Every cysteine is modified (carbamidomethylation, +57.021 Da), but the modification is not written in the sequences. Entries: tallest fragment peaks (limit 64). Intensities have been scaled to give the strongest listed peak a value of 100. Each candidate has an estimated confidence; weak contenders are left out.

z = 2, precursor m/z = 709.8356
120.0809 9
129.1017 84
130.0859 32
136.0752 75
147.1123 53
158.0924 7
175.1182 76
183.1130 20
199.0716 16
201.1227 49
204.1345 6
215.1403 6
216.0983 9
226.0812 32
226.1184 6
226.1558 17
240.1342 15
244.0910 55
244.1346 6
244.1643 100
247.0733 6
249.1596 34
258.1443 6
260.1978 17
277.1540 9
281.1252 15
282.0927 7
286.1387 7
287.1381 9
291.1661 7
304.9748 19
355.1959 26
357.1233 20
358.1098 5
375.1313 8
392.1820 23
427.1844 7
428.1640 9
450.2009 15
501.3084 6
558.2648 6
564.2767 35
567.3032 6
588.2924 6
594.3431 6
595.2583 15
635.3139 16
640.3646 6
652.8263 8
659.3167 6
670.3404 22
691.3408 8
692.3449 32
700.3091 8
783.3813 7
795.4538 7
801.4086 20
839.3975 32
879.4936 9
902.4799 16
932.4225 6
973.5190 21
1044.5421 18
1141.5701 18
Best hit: ENMAATNWKEPK [0.99]
Modified residues: none | Calculated mass: 1417.6660 Da | Precursor error: -6.6 ppm | Cleavages seen: 7 of 11 | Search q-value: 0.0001 | Order not fixed by the main ion series: E1-N2, T6-W8, K9-E10
Peak identities:
mz,ion
147.1123,y1
244.1643,y2
501.3084,y4
902.4799,y7
973.5190,y8
1044.5421,y9
588.2924,y10++
244.0910,b2
375.1313,b3
129.1017,y1-H2O
130.0859,y1-NH3
226.1558,y2-H2O
355.1959,y3-H2O
226.0812,b2-H2O
357.1233,b3-H2O
358.1098,b3-NH3
428.1640,b4-H2O
216.0983,a2
558.2648,internal-NWKE

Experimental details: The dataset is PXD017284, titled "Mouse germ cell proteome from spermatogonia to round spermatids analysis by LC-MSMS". The analysed material came from Mus musculus. Experimental condition: material: male germ cells; fraction: fraction 1. enzyme=trypsin. Precursors were fragmented using HCD; instrument: Q Exactive HF.